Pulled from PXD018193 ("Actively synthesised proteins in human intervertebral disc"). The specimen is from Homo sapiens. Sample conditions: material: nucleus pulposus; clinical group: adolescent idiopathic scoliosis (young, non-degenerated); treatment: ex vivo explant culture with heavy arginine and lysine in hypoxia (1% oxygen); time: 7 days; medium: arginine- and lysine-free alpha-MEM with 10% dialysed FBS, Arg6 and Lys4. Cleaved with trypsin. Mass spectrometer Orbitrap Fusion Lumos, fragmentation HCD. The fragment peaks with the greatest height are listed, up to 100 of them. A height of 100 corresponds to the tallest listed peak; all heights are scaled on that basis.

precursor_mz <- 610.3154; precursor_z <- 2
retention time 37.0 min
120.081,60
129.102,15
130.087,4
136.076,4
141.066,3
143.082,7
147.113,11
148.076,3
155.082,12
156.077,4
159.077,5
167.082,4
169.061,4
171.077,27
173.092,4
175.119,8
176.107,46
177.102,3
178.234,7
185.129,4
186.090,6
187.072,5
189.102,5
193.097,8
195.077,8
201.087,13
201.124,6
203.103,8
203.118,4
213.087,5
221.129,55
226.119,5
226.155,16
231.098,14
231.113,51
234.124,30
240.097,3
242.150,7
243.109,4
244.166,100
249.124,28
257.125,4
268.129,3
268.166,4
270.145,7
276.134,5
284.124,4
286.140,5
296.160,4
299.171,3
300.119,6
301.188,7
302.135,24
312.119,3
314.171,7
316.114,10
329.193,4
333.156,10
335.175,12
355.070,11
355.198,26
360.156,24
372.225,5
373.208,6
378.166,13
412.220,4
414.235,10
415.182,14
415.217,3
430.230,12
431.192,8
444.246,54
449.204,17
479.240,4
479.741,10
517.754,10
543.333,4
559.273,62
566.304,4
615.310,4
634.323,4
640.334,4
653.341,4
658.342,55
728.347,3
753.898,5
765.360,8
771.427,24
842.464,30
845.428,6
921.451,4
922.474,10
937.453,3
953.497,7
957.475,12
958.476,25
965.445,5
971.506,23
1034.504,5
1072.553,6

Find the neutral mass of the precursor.
Computed: 1218.616 Da. Method: (m/z − 1.00728) × 2.

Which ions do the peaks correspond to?
147.11: y1 +K | 244.17: y2 +P | 373.21: y3 +E | 444.25: y4 +A | 559.27: y5 +D | 658.34: y6 +V | 771.43: y7 +I | 842.46: y8 +A | 971.51: y9 +E | 1072.55: y10 +T | 249.12: b2 +FT | 378.17: b3 +E | 449.20: b4 +A | 129.10: y1-H2O | 130.09: y1-NH3 | 226.16: y2-H2O | 355.20: y3-H2O | 640.33: y6-H2O | 953.50: y9-H2O | 231.11: b2-H2O | 360.16: b3-H2O | 431.19: b4-H2O | 221.13: a2 | 159.08: internal DA-CO | 173.09: internal EA-CO | 185.13: internal AI | 187.07: internal DA | 201.09: internal EA | 203.10: internal TE-CO | 213.09: internal TE-H2O | 231.10: internal TE | 284.12: internal TEA-H2O | 286.14: internal VDA | 296.16: internal EAI-H2O | 302.14: internal TEA | 314.17: internal EAI | 316.11: internal DAE | 415.18: internal VDAE | 415.22: internal TEAI | 120.08: F immonium

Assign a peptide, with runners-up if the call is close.
- FTEAIVDAEPK	confident, 99%